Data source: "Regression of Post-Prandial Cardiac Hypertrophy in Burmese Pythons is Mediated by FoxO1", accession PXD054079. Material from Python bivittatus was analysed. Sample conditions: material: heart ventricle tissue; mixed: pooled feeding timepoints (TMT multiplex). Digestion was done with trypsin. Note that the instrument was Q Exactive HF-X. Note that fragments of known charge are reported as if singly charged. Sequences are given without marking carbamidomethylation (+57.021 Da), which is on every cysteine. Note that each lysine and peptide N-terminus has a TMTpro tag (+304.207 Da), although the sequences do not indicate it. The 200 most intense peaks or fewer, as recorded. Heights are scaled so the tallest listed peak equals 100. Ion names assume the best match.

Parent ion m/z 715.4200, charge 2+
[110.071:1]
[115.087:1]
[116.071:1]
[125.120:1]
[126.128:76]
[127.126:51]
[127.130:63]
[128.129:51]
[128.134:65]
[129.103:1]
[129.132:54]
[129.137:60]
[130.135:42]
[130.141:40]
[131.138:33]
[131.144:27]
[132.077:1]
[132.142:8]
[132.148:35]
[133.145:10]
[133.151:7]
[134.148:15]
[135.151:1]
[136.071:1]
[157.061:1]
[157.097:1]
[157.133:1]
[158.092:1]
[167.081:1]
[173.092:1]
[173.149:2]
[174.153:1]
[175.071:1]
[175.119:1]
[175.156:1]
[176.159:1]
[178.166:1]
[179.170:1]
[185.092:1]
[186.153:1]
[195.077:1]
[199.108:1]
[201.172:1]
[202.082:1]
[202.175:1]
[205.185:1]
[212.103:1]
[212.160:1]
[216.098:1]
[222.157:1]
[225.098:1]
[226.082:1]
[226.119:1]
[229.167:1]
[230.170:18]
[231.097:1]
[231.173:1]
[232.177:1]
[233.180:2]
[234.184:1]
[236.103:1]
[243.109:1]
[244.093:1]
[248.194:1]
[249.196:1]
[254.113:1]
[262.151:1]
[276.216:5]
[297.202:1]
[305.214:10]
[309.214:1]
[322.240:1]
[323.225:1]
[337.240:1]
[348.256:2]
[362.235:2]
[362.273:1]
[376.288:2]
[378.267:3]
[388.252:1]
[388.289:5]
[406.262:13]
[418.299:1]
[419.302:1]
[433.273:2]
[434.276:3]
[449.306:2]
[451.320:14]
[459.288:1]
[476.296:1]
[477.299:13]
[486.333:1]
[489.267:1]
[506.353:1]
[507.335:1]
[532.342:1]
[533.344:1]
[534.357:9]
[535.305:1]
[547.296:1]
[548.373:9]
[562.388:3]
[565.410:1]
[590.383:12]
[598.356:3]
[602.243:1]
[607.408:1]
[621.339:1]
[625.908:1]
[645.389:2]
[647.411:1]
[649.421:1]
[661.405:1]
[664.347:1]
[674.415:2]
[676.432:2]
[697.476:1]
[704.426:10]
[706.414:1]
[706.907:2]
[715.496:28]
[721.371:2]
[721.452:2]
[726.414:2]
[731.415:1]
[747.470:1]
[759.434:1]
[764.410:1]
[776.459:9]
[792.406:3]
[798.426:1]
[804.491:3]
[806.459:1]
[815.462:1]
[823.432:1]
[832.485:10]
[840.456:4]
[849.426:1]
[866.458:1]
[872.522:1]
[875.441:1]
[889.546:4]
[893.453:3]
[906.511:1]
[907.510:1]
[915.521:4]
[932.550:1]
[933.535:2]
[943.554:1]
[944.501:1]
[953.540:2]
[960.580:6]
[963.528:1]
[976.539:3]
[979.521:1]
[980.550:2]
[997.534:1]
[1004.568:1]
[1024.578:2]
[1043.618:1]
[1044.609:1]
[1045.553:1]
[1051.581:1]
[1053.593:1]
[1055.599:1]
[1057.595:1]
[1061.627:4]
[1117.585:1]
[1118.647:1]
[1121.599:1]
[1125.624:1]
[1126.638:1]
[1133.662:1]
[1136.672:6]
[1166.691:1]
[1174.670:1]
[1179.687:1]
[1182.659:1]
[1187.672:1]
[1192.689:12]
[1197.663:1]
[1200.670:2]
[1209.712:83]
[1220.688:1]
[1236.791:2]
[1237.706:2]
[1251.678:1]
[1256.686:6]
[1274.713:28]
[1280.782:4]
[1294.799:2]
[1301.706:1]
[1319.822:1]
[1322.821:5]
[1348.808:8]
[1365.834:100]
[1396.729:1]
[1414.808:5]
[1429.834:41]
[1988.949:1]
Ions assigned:
reporter ion	126.128
reporter ion	127.126
reporter ion	127.130
reporter ion	128.129
reporter ion	128.134
reporter ion	129.132
reporter ion	129.137
reporter ion	130.135
reporter ion	130.141
reporter ion	131.138
reporter ion	131.144
reporter ion	132.142
reporter ion	132.148
reporter ion	133.145
reporter ion	133.151
reporter ion	134.148
reporter ion	135.151
whole tag	305.214
a1	378.267
b1	406.262
a2	449.306
y1	451.320
b2-H2O	459.288
b2	477.299
y2-CH4SO	534.357
a3	562.388
b3	590.383
y2	598.356
a4	676.432
b4	704.426
prec-H2O(2+)	706.414
prec-NH3(2+)	706.907
y3	726.414
y4-CH4SO	776.459
a5	804.491
b5-NH3	815.462
y4-NH3	823.432
b5	832.485
y4	840.456
y5-CH4SO	889.546
b6-CH4SO	915.521
y5	953.540
y6-CH4SO	960.580
b6	979.521
y6	1024.578
prec	1429.834
Leading candidate: TALNQM[Oxidation]K, 0.99
PTMs: oxidation on M6
Chemical formula: C49[13C]14H110N12[15N]4O18S
Monoisotopic mass: 1428.8256 Da
Precursor mass error: -0.1 ppm
Explained intensity: 66%
Cleavages seen: 6 of 6
Source protein: Cytochrome b-c1 complex subunit 2, mitochondrial (LOC103062051, A0A9F5IWR1)
Residues the ladder does not order: none